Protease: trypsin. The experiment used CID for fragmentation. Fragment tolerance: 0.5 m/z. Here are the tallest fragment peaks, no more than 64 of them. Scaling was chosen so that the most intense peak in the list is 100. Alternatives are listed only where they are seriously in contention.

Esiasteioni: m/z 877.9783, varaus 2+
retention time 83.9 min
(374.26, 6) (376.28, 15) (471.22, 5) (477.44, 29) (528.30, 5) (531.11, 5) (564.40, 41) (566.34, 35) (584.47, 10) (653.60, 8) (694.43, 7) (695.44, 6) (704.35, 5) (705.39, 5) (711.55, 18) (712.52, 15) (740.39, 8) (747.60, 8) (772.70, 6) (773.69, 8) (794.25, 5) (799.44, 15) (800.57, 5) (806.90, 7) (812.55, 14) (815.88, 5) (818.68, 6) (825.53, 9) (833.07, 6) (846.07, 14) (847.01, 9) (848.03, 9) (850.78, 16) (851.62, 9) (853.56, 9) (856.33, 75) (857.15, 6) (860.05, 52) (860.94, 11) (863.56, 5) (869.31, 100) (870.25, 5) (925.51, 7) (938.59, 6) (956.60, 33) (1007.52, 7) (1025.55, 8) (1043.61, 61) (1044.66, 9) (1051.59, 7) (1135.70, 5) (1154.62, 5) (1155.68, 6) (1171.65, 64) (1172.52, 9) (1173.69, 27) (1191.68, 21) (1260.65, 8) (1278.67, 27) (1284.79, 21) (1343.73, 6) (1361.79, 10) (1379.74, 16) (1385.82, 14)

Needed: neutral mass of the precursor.
(m/z − 1.00728) × 2 = 1753.942 Da.

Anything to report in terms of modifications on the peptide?
Yes, it is modified: a TMT 6/10/11-plex tag on K15.

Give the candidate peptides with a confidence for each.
{"AAQVTIQSSGTFSTK[+229.1629]": "99%"}

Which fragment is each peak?
376.28 y1 +K[+229.1629]; 477.44 y2 +T; 564.40 y3 +S; 711.55 y4 +F; 812.55 y5 +T; 956.60 y7 +SG; 1043.61 y8 +S; 1171.65 y9 +Q; 1284.79 y10 +I; 1385.82 y11 +T; 471.22 b5; 584.47 b6 +I; 712.52 b7 +Q; 799.44 b8 +S; 1191.68 b12; 1278.67 b13 +S; 1379.74 b14 +T; 938.59 y7-H2O; 1025.55 y8-H2O; 1154.62 y9-NH3; 566.34 b6-H2O; 925.51 b10-H2O; 1173.69 b12-H2O; 1260.65 b13-H2O; 1361.79 b14-H2O; 869.31 prec-H2O^2; 800.57 b8 isotope; 1172.52 y9 isotope